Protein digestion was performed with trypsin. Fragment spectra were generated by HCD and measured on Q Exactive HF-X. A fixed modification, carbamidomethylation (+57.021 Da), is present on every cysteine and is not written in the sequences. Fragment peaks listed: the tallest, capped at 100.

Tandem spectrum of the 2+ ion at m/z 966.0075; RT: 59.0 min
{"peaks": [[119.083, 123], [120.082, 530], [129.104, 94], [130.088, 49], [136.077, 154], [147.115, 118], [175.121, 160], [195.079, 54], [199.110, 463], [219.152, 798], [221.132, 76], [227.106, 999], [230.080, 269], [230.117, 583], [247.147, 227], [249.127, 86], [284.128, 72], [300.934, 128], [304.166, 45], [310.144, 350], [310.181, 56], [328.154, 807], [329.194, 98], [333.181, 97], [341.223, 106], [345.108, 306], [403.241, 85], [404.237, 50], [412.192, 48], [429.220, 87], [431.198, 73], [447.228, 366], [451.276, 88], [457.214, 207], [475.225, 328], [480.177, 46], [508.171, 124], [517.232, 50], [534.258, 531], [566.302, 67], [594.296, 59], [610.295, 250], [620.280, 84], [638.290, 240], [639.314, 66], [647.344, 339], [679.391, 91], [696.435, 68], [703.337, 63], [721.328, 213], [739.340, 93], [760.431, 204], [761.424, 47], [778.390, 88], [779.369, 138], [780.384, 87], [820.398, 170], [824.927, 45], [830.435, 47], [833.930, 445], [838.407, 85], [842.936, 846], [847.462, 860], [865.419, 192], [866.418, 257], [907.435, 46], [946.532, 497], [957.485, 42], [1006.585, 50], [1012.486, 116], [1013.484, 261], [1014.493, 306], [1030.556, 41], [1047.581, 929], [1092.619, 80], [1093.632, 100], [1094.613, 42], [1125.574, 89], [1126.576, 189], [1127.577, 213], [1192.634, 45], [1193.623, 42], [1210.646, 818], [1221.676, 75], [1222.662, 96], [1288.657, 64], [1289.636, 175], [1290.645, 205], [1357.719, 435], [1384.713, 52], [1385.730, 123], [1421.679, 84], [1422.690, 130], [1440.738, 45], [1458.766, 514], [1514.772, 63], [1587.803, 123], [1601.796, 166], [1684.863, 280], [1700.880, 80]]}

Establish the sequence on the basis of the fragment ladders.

Precursor (2+) at m/z 966.0075: neutral mass 1930.000 Da.

Starting from water plus a proton (19.018), the y series reads from the C-terminus:
y1 147.115: +128.097 = K
y? 333.181: +186.066 = a gap consistent with W, or A + D, or E + G
y? 447.228: +114.047 = N
y? 534.258: +87.030 = S
y? 647.344: +113.086 = L/I
y? 760.431: +113.087 = L/I
y? 847.462: +87.031 = S
y? 946.532: +99.070 = V
y? 1047.581: +101.049 = T
y? 1210.646: +163.065 = Y
y? 1357.719: +147.073 = F
y? 1458.766: +101.047 = T
y? 1587.803: +129.037 = E
y? 1684.863: +97.060 = P
The whole peptide (MH+) lies 246.14 above the last y ion, matching a gap consistent with F + V

Together the steps give [246.14]PETFYTVSLLSN[186.066]K, with each open stretch written as its mass. Read L as L or I.

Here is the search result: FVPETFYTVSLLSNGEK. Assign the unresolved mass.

The gap of 246.14 is FV, calculated 246.137.
The gap of 186.066 is GE, calculated 186.064.
The peptide's calculated mass is 1929.972 Da.

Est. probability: 0.99
Peak annotations:
- 120.082: imm. F
- 129.104: y1-H2O
- 130.088: y1-NH3
- 136.077: imm. Y
- 147.115: y1
- 199.110: internal PE-CO
- 219.152: a2
- 221.132: internal TF-CO
- 227.106: internal PE
- 247.147: b2
- 249.127: internal TF
- 310.144: internal PET-H2O
- 328.154: internal PET
- 333.181: y3
- 412.192: internal TFY
- 429.220: y4-H2O
- 447.228: y4
- 475.225: internal PETF
- 517.232: y5-NH3
- 534.258: y5
- 638.290: internal PETFY
- 647.344: y6
- 739.340: internal PETFYT
- 760.431: y7
- 830.435: y8-NH3
- 833.930: y15-H2O 2+
- 842.936: y15 2+
- 847.462: y8
- 866.418: b7-H2O
- 946.532: y9
- 957.485: p-NH3 2+
- 1030.556: y10-NH3
- 1047.581: y10
- 1192.634: y11-H2O
- 1193.623: y11-NH3
- 1210.646: y11
- 1357.719: y12
- 1458.766: y13
- 1587.803: y14
- 1684.863: y15